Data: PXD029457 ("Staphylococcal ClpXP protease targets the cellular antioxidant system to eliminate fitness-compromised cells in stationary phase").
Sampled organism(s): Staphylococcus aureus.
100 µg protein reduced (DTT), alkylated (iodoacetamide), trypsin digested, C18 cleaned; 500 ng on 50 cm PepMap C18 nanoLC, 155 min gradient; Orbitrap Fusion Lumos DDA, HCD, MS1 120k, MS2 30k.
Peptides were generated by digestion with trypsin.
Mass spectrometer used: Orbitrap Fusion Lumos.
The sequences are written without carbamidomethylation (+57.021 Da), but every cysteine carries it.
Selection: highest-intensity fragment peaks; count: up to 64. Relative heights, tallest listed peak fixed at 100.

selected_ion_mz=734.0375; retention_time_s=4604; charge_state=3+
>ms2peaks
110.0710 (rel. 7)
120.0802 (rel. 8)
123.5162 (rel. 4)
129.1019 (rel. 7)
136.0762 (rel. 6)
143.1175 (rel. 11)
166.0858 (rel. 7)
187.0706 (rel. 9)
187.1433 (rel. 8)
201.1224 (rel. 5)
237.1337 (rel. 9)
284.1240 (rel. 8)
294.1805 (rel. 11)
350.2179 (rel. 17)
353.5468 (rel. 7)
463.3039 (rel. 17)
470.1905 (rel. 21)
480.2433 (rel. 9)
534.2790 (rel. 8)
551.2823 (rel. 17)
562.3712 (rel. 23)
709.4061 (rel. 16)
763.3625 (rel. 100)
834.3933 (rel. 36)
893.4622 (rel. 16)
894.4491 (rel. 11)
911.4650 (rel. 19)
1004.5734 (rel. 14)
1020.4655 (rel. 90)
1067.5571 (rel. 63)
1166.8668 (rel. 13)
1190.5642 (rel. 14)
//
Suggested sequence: VHLIVM[Oxidation]DSVGIGEAPDAADFK (99%)
Mass error: +1.1 ppm
Bonds covered: 14 of 20
Protein match: Phosphopentomutase (deoB, P63925)
Taxon: Staphylococcus aureus
Fragment ions:
mz,ion
294.1805,y2
480.2433,y4
551.2823,y5
763.3625,y7
834.3933,y8
1020.4655,y10
1190.5642,y12
237.1337,b2
350.2179,b3
463.3039,b4
562.3712,b5
709.4061,b6
911.4650,b8
1067.5571,b10
534.2790,b10²⁺
129.1019,y1-H2O
893.4622,b8-H2O
187.0706,GE internal
284.1240,APD internal
470.1905,PDAAD internal
110.0710,Imm-H
120.0802,Imm-F